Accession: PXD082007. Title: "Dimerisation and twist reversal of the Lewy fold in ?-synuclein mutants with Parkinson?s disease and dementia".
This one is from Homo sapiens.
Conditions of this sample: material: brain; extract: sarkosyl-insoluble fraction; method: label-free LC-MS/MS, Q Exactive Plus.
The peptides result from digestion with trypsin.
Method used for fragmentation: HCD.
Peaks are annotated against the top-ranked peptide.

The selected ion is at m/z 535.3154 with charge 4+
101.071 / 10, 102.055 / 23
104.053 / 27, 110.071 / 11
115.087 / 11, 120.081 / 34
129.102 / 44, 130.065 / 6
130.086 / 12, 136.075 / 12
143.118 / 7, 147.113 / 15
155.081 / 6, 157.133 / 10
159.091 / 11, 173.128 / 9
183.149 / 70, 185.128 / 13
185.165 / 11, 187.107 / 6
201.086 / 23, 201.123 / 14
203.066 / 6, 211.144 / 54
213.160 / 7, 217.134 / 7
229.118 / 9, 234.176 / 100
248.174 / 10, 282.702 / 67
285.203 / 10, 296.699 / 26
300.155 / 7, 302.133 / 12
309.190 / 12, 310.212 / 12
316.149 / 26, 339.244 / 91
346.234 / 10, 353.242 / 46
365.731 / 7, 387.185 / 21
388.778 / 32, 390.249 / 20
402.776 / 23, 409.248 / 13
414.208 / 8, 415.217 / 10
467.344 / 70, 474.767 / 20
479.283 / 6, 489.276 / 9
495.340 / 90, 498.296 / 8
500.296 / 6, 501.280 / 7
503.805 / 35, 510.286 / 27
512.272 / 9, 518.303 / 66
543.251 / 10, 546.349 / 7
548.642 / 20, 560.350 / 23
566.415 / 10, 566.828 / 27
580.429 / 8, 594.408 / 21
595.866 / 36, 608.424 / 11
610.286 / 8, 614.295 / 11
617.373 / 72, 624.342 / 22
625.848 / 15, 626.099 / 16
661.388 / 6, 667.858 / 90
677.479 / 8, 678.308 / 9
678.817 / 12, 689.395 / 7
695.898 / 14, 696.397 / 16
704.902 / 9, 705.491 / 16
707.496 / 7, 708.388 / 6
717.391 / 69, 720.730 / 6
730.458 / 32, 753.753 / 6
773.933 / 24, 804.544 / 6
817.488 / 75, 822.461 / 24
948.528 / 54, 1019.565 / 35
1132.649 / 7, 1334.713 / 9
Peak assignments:
- 147.113: y1+ +K
- 390.249: y3+ +SR
- 518.303: y4+ +Q
- 617.373: y5+ +V
- 309.190: y5++
- 730.458: y6+ +L
- 365.731: y6++
- 817.488: y7+ +S
- 409.248: y7++
- 948.528: y8+ +M
- 474.767: y8++
- 1019.565: y9+ +A
- 510.286: y9++
- 1132.649: y10+ +L
- 566.828: y10++
- 624.342: y11++ +D
- 1334.713: y12+ +S
- 667.858: y12++
- 717.391: y13++ +V
- 773.933: y14++ +L
- 822.461: y15++ +P
- 548.642: y15+++
- 285.203: b2+ +RK
- 495.340: b4+ +PI
- 248.174: b4++
- 296.699: b5++ +P
- 353.242: b6++ +L
- 804.544: b7+ +V
- 402.776: b7++
- 503.805: b9++ +SD
- 560.350: b10++ +L
- 595.866: b11++ +A
- 661.388: b12++ +M
- 704.902: b13++ +S
- 129.102: y1-H2O+
- 130.086: y1-NH3+
- 500.296: y4-H2O+
- 501.280: y4-NH3+
- 708.388: y13-H2O++
- 695.898: b13-H2O++
- 467.344: a4+
- 157.133: internal LA-CO
- 173.128: internal SL-CO
- 183.149: internal PI-CO
- 185.128: internal LA
- 185.165: internal LV-CO
- 187.107: internal VS
- 201.123: internal SL
- 203.066: internal SD
- 211.144: internal PI
- 213.160: internal LV
- 229.118: internal DL
- 300.155: internal DLA
- 302.133: internal VSD
- 310.212: internal PLV
- 316.149: internal SDL
- 387.185: internal SDLA
- 415.217: internal LVSD
- 512.272: internal PLVSD
- 101.071: Imm-Q
- 104.053: Imm-M
- 696.397: b13-H2O++ isotope
Top candidate: RKPIPLVSDLAMSLVQSRK
Confidence in the match: firm, 99%
Close rivals: -
Modifications: none | Mass error: -3.8 ppm | Bonds covered: 15 of 18 | Protein match: Protein unc-13 homolog A (UNC13A, Q9UPW8) | Location: 497-515 | Species: Homo sapiens | Residues whose order the peaks leave open: R1-K2, P3-I4, S17-R18